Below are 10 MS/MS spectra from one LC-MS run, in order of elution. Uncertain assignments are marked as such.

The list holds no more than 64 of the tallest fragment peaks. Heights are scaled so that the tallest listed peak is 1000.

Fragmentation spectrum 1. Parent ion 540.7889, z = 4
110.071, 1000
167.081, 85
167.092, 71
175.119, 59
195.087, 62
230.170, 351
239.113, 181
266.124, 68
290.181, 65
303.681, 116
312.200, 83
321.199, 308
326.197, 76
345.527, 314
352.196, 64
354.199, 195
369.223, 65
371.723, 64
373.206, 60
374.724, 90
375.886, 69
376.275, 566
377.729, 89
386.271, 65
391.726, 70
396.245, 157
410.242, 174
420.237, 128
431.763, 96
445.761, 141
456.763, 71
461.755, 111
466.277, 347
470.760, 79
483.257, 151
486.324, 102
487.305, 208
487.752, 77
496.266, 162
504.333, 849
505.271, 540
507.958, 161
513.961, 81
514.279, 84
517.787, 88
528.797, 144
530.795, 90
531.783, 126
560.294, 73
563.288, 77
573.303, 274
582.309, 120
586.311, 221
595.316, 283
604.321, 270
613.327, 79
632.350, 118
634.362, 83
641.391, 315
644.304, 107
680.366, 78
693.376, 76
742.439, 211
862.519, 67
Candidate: [TMT6plex]-RTHSAGTS[Phospho]PTITHQK[TMT6plex]
Conf.: 80%
Other possibilities: [TMT6plex]-RTHSAGT[Phospho]SPTITHQK[TMT6plex] (confidence 10%); [TMT6plex]-RTHSAGTSPT[Phospho]ITHQK[TMT6plex] (confidence 5%)
Fragment matches for the leading candidate: [(110.07, "immonium H"), (504.33, "y2"), (376.28, "y1"), (505.27, "b8-H3PO4^2"), (230.17, "cleaved tag"), (641.39, "y3"), (321.20, "y3^2"), (604.32, "b10-H3PO4^2"), (742.44, "y4"), (487.31, "y2-NH3"), (239.11, "internal-TH"), (420.24, "b6^2"), (461.76, "b7-H2O^2"), (644.30, "b10-H2O^2"), (486.32, "y2-H2O"), (470.76, "b7^2"), (391.73, "b5^2"), (266.12, "internal-HQ"), (386.27, "b1"), (352.20, "internal-ITH"), (371.72, "y4^2")]

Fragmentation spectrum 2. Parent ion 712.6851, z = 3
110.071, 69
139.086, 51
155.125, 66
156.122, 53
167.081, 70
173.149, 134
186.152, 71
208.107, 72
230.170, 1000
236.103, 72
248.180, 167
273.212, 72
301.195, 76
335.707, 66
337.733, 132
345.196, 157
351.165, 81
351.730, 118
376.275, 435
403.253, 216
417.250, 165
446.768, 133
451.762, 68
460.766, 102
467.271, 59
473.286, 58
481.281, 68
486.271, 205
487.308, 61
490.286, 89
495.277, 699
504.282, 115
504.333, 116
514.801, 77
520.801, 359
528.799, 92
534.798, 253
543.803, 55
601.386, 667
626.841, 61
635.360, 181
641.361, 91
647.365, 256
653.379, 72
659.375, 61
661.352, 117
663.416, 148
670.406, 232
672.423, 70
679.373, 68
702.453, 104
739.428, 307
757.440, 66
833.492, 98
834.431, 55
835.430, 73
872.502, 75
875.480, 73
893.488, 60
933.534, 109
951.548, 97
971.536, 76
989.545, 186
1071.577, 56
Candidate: [TMT6plex]-DK[TMT6plex]MSS[Phospho]PPSS[Phospho]PQK[TMT6plex]
Conf.: 80%
Other possibilities: [TMT6plex]-DK[TMT6plex]MS[Phospho]SPPSS[Phospho]PQK[TMT6plex] (confidence 20%)
Fragment matches for the leading candidate: [(230.17, "cleaved tag"), (495.28, "b5-H3PO4^2"), (601.39, "y3"), (376.28, "y1"), (670.41, "y4-H3PO4"), (989.55, "b5-H3PO4"), (417.25, "b3^2"), (345.20, "b1"), (351.73, "b2^2"), (504.33, "y2"), (702.45, "b2"), (460.77, "b4^2"), (833.49, "b3"), (951.55, "y7-H3PO4"), (301.20, "y3^2"), (451.76, "b4-H2O^2"), (757.44, "y5-H3PO4"), (335.71, "y4-H3PO4^2"), (487.31, "y2-NH3"), (543.80, "b6-H3PO4^2")]

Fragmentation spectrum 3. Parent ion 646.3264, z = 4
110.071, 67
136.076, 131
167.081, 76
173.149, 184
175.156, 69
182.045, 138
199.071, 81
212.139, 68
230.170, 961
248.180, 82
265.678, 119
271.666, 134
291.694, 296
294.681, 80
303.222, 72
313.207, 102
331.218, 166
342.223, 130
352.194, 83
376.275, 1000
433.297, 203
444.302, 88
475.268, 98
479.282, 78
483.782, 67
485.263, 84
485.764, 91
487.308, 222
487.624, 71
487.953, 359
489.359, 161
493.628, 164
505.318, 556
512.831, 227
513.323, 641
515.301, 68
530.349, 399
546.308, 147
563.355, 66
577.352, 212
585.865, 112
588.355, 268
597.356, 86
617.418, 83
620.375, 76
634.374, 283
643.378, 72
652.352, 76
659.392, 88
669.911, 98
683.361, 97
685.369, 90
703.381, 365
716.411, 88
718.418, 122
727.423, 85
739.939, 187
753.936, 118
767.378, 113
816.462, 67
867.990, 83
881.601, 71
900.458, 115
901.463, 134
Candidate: [TMT6plex]-TLS[Phospho]PGK[TMT6plex]ENVS[Phospho]ALDM[Oxidation]EK[TMT6plex]
Conf.: 99%
Other possibilities: none in contention
Fragment matches: [(376.28, "y1"), (230.17, "cleaved tag"), (513.32, "b3-H3PO4"), (505.32, "y2"), (703.38, "y4-CH4SO"), (634.37, "b8-H3PO4^2"), (588.36, "y3-CH4SO"), (512.83, "b6-H3PO4^2"), (487.31, "y2-H2O"), (577.35, "b7-H3PO4^2"), (331.22, "b1"), (900.46, "y11-H2O^2"), (767.38, "y4"), (683.36, "b8^2"), (444.30, "b2"), (652.35, "y3"), (303.22, "a1"), (816.46, "y5-CH4SO")]

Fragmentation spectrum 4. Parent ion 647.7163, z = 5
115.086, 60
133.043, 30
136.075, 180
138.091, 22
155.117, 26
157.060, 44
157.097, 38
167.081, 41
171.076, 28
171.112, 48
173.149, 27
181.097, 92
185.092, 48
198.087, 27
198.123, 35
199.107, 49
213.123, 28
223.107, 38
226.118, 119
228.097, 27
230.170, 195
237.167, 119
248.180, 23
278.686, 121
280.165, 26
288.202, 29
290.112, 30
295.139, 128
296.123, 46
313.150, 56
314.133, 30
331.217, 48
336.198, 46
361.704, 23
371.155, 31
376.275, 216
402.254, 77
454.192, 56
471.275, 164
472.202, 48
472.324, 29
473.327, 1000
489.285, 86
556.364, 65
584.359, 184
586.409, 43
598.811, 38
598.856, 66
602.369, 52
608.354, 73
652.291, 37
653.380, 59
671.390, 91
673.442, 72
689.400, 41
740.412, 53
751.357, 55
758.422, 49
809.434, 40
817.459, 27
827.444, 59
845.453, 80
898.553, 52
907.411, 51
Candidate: [TMT6plex]-TASISSS[Phospho]PSEGTPTVGSYGC[Carbamidomethyl]TPQSLPK[TMT6plex]
Conf.: 35%
Other possibilities: [TMT6plex]-TASISS[Phospho]SPSEGTPTVGSYGC[Carbamidomethyl]TPQSLPK[TMT6plex] (confidence 20%); [TMT6plex]-TASISSSPSEGT[Phospho]PTVGSYGC[Carbamidomethyl]TPQSLPK[TMT6plex] (confidence 10%); [TMT6plex]-TASISSSPSEGTPTVGSYGC[Carbamidomethyl]T[Phospho]PQSLPK[TMT6plex] (confidence 10%)
Fragment matches for the leading candidate: [(473.33, "y2"), (376.28, "y1"), (230.17, "cleaved tag"), (584.36, "b4-H2O"), (136.08, "immonium Y"), (471.28, "b3-H2O"), (295.14, "internal-PQS-H2O"), (237.17, "y2^2"), (226.12, "internal-PQ"), (181.10, "internal-TP-H2O"), (671.39, "b5-H2O"), (489.29, "b3"), (845.45, "b7-H3PO4"), (402.25, "b2"), (673.44, "y4"), (313.15, "internal-PQS"), (898.55, "y6"), (602.37, "b4"), (758.42, "b6-H2O"), (199.11, "internal-TP"), (171.11, "internal-TP-CO"), (472.20, "internal-PSEGT"), (185.09, "internal-PS"), (331.22, "b1"), (296.12, "internal-PSE-H2O"), (586.41, "y3"), (167.08, "internal-PS-H2O"), (689.40, "b5"), (157.10, "internal-VG"), (198.12, "internal-PQ-CO"), (371.16, "internal-PSEG"), (314.13, "internal-PSE"), (133.04, "immonium C(cam)")]

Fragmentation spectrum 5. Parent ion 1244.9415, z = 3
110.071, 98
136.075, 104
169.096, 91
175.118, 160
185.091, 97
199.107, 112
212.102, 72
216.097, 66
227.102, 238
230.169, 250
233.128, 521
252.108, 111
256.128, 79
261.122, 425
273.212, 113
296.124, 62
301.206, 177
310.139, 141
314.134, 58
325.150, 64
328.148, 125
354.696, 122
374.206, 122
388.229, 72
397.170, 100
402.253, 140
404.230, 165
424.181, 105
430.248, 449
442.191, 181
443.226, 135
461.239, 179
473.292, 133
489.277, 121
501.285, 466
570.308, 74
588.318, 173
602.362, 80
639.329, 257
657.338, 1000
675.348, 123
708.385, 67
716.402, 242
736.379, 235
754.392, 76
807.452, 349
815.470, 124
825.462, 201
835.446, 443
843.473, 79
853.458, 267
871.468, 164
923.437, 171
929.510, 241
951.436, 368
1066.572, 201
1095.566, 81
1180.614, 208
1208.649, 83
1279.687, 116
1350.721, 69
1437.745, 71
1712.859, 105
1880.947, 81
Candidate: [TMT6plex]-AEASS[Phospho]PVPYLSPETNPASSTSAVNHNVNLTNVR
Conf.: 85%
Other possibilities: [TMT6plex]-AEASSPVPY[Phospho]LSPETNPASSTSAVNHNVNLTNVR (confidence 10%)
Fragment matches for the leading candidate: [(657.34, "b5-H3PO4"), (233.13, "internal-PY-CO"), (501.29, "b3"), (430.25, "b2"), (261.12, "internal-PY"), (951.44, "b7"), (853.46, "b7-H3PO4"), (230.17, "cleaved tag"), (716.40, "y6"), (929.51, "y8"), (227.10, "internal-PE"), (1180.61, "y10"), (1066.57, "y9"), (442.19, "internal-PETN"), (461.24, "internal-PYLS"), (301.21, "b1"), (588.32, "b4"), (923.44, "a7"), (175.12, "y1"), (310.14, "internal-PET-H2O"), (402.25, "a2"), (443.23, "internal-NLTN"), (473.29, "a3"), (328.15, "internal-PET"), (815.47, "y7"), (374.21, "internal-PYL"), (489.28, "y4"), (1279.69, "y11"), (273.21, "a1"), (199.11, "internal-PE-CO"), (252.11, "internal-NH"), (1712.86, "y16"), (136.08, "immonium Y"), (110.07, "immonium H"), (185.09, "internal-SP"), (169.10, "internal-PA"), (1880.95, "y18"), (602.36, "y5"), (256.13, "internal-PAS"), (754.39, "b6-H3PO4"), (570.31, "b4-H2O"), (388.23, "y3"), (212.10, "internal-NP"), (1437.75, "y13"), (1350.72, "y12"), (216.10, "internal-TN"), (296.12, "internal-SPE-H2O"), (314.13, "internal-SPE")]

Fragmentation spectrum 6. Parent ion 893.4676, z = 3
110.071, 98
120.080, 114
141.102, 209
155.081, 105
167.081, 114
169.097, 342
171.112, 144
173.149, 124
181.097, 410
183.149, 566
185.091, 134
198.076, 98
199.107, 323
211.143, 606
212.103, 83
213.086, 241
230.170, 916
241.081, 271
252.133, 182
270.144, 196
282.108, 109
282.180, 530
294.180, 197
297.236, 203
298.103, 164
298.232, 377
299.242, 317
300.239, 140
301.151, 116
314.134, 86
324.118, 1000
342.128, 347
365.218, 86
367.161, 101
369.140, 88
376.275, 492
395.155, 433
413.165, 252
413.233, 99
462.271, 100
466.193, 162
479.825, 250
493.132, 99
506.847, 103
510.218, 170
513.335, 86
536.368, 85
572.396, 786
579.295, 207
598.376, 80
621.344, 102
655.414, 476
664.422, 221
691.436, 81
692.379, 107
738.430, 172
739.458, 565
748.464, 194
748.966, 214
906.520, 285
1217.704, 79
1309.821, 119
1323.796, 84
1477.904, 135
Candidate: [Acetyl]-S[Phospho]ETAPLAPTIPAPAEK[TMT6plex]T[Phospho]PVK[TMT6plex]
Conf.: 65%
Other possibilities: [Acetyl]-SET[Phospho]APLAPTIPAPAEK[TMT6plex]T[Phospho]PVK[TMT6plex] (confidence 25%)
Fragment matches for the leading candidate: [(230.17, "cleaved tag"), (572.40, "y3"), (739.46, "y10-H3PO4^2"), (282.18, "internal-APL"), (376.28, "y1"), (655.41, "y8-H3PO4^2"), (342.13, "b3-H3PO4"), (241.08, "b2-H3PO4"), (413.17, "b4-H3PO4"), (270.14, "internal-TAP"), (252.13, "internal-TAP-H2O"), (510.22, "b5-H3PO4"), (1477.90, "y10-H3PO4"), (1309.82, "y8-H3PO4"), (506.85, "y5-H3PO4^2"), (493.13, "b4-H2O")]

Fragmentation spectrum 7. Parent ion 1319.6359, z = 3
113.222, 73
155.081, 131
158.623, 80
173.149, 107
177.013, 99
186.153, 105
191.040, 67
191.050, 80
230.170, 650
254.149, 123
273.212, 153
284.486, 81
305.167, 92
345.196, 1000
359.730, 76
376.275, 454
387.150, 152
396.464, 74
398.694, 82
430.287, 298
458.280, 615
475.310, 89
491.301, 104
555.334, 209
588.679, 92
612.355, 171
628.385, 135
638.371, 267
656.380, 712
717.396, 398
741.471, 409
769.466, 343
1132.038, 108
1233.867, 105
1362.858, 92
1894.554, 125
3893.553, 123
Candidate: [TMT6plex]-DLPTIPGVTSPSSDEPPMEASQSHLRNS[Phospho]PEDK[TMT6plex]
Conf.: 55%
Other possibilities: [TMT6plex]-DLPTIPGVTSPSSDEPPMEASQS[Phospho]HLRNSPEDK[TMT6plex] (confidence 10%); [TMT6plex]-DLPTIPGVTSPSSDEPPMEAS[Phospho]QSHLRNSPEDK[TMT6plex] (confidence 10%); [TMT6plex]-DLPTIPGVTS[Phospho]PSSDEPPMEASQSHLRNSPEDK[TMT6plex] (confidence 5%)
Fragment matches for the leading candidate: [(345.20, "b1"), (656.38, "b4"), (230.17, "cleaved tag"), (458.28, "b2"), (376.28, "y1"), (741.47, "a5"), (717.40, "y4"), (769.47, "b5"), (430.29, "a2"), (638.37, "b4-H2O"), (555.33, "b3"), (387.15, "internal-PSSD"), (628.39, "a4"), (155.08, "internal-PG"), (254.15, "internal-PGV"), (491.30, "y2")]

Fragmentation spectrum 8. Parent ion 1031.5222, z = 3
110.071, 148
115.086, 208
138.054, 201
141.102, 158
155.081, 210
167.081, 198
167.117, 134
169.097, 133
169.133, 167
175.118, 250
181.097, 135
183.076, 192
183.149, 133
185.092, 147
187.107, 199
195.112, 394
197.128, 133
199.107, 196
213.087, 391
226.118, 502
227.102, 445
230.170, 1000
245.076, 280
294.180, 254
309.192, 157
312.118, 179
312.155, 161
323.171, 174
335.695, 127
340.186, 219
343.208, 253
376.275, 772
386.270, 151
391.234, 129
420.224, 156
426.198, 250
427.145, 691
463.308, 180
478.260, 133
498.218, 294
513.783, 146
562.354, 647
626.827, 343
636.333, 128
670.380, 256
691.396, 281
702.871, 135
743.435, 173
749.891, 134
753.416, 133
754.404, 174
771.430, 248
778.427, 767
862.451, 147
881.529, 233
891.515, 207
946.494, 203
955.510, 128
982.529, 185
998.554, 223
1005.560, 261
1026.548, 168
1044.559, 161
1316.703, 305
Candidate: [TMT6plex]-RQSS[Phospho]TPSAPELGQQPDVNISEWK[TMT6plex]
Conf.: 45%
Other possibilities: [TMT6plex]-RQS[Phospho]STPSAPELGQQPDVNISEWK[TMT6plex] (confidence 20%); [TMT6plex]-RQSST[Phospho]PSAPELGQQPDVNISEWK[TMT6plex] (confidence 20%); [TMT6plex]-RQSSTPS[Phospho]APELGQQPDVNISEWK[TMT6plex] (confidence 15%)
Fragment matches for the leading candidate: [(230.17, "cleaved tag"), (376.28, "y1"), (778.43, "y4"), (562.35, "y2"), (626.83, "b10-H3PO4^2"), (1316.70, "y9"), (691.40, "y3"), (1005.56, "y6"), (670.38, "b4-H3PO4"), (426.20, "b5-H2O^2"), (771.43, "b5-H3PO4"), (340.19, "internal-PEL"), (891.52, "y5"), (1026.55, "b8-H3PO4"), (312.16, "internal-PDV"), (386.27, "b1"), (513.78, "b8-H3PO4^2"), (478.26, "b7-H3PO4^2"), (955.51, "b7-H3PO4"), (335.70, "b4-H3PO4^2")]

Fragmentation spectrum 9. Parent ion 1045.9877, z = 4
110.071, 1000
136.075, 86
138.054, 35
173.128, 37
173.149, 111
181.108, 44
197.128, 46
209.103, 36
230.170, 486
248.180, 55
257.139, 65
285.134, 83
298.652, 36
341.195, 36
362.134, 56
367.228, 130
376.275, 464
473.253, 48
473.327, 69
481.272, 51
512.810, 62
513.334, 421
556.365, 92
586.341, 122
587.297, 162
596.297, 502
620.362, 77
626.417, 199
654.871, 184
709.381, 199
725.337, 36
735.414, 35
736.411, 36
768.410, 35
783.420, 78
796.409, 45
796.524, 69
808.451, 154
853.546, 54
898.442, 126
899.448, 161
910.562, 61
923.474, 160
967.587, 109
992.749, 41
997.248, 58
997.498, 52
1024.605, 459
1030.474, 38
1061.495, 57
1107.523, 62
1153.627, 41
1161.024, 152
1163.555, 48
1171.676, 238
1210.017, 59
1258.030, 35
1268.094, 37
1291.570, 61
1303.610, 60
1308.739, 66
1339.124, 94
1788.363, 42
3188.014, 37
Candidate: [TMT6plex]-HNDIVDS[Phospho]DS[Phospho]DAEDRGTLSAELTAAHFGGGGGLLHK[TMT6plex]
Conf.: 25%
Other possibilities: [TMT6plex]-HNDIVDS[Phospho]DSDAEDRGTLS[Phospho]AELTAAHFGGGGGLLHK[TMT6plex] (confidence 20%); [TMT6plex]-HNDIVDSDS[Phospho]DAEDRGTLS[Phospho]AELTAAHFGGGGGLLHK[TMT6plex] (confidence 15%); [TMT6plex]-HNDIVDS[Phospho]DSDAEDRGT[Phospho]LSAELTAAHFGGGGGLLHK[TMT6plex] (confidence 15%)
Fragment matches for the leading candidate: [(110.07, "immonium H"), (596.30, "b3"), (230.17, "cleaved tag"), (376.28, "y1"), (1024.61, "y9"), (513.33, "y2"), (1171.68, "y10"), (626.42, "y3"), (709.38, "b4"), (654.87, "y11^2"), (923.47, "b6"), (808.45, "b5"), (367.23, "b1"), (586.34, "y10^2"), (967.59, "y8"), (285.13, "internal-HF"), (796.52, "y5"), (1308.74, "y11"), (257.14, "internal-HF-CO"), (512.81, "y9^2"), (1107.52, "b8-H3PO4"), (910.56, "y7"), (1210.02, "b20-H3PO4^2"), (853.55, "y6"), (481.27, "b2"), (181.11, "internal-AH-CO"), (209.10, "internal-AH"), (298.65, "b3^2")]

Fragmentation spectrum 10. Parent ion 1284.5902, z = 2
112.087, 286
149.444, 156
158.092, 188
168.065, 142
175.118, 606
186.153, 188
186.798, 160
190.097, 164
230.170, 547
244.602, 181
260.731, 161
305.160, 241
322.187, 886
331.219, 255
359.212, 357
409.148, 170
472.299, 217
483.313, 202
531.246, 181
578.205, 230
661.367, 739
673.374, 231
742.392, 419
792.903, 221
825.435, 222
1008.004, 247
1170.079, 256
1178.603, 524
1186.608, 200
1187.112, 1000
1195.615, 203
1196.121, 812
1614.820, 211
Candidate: [TMT6plex]-ELSNS[Phospho]PLRENSFGS[Phospho]PLEFR
Conf.: 75%
Other possibilities: [TMT6plex]-ELSNS[Phospho]PLRENS[Phospho]FGSPLEFR (confidence 5%); [TMT6plex]-ELSNSPLRENS[Phospho]FGS[Phospho]PLEFR (confidence 5%)
Fragment matches for the leading candidate: [(322.19, "y2"), (661.37, "y5"), (175.12, "y1"), (230.17, "cleaved tag"), (742.39, "b5-H3PO4"), (359.21, "b1"), (112.09, "immonium R-NH3"), (331.22, "a1"), (305.16, "y2-NH3"), (673.37, "b4"), (472.30, "b2"), (158.09, "y1-NH3")]

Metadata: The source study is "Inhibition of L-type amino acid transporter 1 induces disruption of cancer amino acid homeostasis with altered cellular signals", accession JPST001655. Organism of origin: Homo sapiens. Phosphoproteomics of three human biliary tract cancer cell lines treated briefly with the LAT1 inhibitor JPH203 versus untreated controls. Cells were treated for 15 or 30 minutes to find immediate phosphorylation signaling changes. Tryptic phosphopeptides enriched by Fe(III)-IMAC, TMT 10-plex labeled, mixed, high pH C18 fractionated; nano LC-MS/MS on Q Exactive, MS2-based TMT quantitation. Proteolytic enzyme: trypsin. Data acquired on Q Exactive.